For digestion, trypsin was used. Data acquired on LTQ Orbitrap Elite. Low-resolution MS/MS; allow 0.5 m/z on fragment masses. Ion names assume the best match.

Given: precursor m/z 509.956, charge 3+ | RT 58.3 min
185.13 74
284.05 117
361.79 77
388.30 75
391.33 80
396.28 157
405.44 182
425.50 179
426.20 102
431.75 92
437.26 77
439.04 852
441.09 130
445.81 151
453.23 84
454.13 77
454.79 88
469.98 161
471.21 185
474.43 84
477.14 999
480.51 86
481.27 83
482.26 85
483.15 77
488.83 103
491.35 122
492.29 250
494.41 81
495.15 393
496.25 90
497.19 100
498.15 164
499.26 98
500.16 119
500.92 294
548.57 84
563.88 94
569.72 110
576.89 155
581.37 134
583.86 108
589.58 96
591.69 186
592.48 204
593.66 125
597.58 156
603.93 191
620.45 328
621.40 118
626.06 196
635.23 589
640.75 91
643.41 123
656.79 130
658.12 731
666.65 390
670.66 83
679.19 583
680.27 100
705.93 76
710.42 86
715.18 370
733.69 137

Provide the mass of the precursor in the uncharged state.
It comes to 1526.846 Da, via (m/z − 1.00728) × 3.

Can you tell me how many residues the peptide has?
The peptide is 14 residues long.

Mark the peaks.
620.45 = y5, 589.58 = y10^2, 666.65 = y12^2, 715.18 = y13^2, 477.14 = y13^3, 361.79 = b7^2, 405.44 = b8^2, 454.79 = b9^2, 635.23 = b12^2, 705.93 = y13-18^2, 621.40 = y5 isotope

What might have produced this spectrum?
VPGPKQDSVVNFLK, probable

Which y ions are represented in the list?
y5, y10, y12 and y13.

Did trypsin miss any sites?
1 (after K5).